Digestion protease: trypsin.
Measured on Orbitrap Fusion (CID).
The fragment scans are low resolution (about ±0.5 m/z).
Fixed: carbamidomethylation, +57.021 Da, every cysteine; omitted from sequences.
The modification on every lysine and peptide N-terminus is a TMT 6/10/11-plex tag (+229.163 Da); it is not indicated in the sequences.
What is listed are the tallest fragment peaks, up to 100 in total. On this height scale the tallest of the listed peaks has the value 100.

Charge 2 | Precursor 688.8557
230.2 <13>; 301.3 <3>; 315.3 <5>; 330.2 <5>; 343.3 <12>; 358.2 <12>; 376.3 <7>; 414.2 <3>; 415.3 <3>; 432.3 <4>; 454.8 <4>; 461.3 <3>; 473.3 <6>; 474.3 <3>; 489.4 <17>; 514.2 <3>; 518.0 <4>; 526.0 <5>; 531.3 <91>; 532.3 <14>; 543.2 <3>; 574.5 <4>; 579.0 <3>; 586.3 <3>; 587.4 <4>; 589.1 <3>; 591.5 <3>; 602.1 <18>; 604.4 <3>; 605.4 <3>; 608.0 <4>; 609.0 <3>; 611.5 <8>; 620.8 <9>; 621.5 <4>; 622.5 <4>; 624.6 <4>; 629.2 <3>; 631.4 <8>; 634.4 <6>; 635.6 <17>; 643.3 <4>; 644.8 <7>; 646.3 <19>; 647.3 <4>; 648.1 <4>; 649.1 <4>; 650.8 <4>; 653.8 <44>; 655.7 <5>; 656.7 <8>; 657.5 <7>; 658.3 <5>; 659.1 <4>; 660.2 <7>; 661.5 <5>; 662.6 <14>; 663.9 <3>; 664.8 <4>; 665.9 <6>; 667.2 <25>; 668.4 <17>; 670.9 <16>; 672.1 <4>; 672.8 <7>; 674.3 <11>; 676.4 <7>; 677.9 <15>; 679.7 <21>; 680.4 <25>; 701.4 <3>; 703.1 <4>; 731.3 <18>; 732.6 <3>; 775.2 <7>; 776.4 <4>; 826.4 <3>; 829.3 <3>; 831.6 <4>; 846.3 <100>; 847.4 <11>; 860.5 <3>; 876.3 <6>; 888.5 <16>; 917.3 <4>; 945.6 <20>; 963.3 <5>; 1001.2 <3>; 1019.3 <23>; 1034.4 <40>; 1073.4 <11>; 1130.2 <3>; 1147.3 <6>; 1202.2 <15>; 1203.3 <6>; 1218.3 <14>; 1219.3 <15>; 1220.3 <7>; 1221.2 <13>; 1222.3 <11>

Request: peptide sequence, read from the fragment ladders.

The neutral mass is 1375.697 Da for the 2+ precursor at m/z 688.8557.

The y-ion series, read from the C-terminus, with a start of 19.018 (water plus a proton):
y 432.3: +413.3 = a gap that this step does not resolve
y 531.3: +99.0 = V
y 646.3: +115.0 = D
y 888.5: +242.2 = perhaps E + L/I, or N + Q (order unknown)
y 1019.3: +130.8 = M
From the final y ion to the whole peptide (MH+): 357.4 = Q with the terminal +229.16

In the b series, reading runs from the N-terminus and begins at a proton (1.007):
b1 358.2: +357.2 = Q with the terminal +229.16
b2 489.4: +131.2 = M
b3 602.1: +112.7 = L/I
b4 731.3: +129.2 = E
b5 846.3: +115.0 = D
b6 945.6: +99.3 = V
b7 1073.4: +127.8 = Q
The whole peptide (MH+ - H2O) lies 285.3 above the last b ion, matching perhaps E + R, or V + W (order unknown)

The steps fix QMLEDVQ<gap 285.3>, where a mass stands for residues that they leave open. Any L could be I.

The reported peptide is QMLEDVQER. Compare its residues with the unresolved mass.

The gap of 285.3 is ER, calculated 285.144.
The peptide's calculated mass is 1375.697 Da.

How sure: very strong
Labelled peaks:
* 330.2 = a1
* 358.2 = b1
* 414.2 = y3-H2O
* 432.3 = y3
* 461.3 = a2
* 489.4 = b2
* 514.2 = y4-NH3
* 531.3 = y4
* 532.3 = y4 isotope
* 602.1 = b3
* 629.2 = y5-NH3
* 646.3 = y5
* 647.3 = y5 isotope
* 679.7 = prec-H2O^2+
* 731.3 = b4
* 829.3 = b5-NH3
* 846.3 = b5
* 847.4 = b5 isotope
* 888.5 = y7
* 945.6 = b6
* 1019.3 = y8
* 1073.4 = b7